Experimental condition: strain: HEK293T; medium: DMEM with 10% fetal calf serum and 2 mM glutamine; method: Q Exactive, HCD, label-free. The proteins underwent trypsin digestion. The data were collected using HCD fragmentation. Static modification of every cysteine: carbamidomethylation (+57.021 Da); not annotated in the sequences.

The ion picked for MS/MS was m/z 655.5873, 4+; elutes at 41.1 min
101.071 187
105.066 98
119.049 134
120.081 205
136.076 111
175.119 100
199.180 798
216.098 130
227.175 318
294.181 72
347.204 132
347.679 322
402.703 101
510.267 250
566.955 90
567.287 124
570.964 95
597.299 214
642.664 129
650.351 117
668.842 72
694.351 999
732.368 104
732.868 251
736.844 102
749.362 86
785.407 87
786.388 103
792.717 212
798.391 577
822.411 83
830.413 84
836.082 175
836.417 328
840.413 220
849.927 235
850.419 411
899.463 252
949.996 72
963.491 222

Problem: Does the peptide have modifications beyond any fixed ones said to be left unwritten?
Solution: Negative.

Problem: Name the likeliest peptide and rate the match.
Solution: LLFFWSDRRNPHEVQPSYATR (prob. 99%)

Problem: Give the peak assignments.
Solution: y1 (175.119) | y3 (347.204) | y4 (510.267) | y5 (597.299) | y6 (694.351) | y6^2 (347.679) | y7 (822.411) | y14^3 (570.964) | y18^3 (749.362) | y19^3 (798.391) | y20^3 (836.082) | b2 (227.175) | b12^2 (785.407) | b13^2 (849.927) | b13^3 (566.955) | b14^2 (899.463) | b15^2 (963.491) | b15^3 (642.664) | y7-H2O^2 (402.703) | a2 (199.180) | Q immonium (101.071) | F immonium (120.081) | Y immonium (136.076) | b13^3 13C (567.287) | y20^3 13C (836.417)

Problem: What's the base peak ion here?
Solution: Ion: y6. m/z: 694.351. Corresponds to the last 6 residues (PSYATR), charge 1+.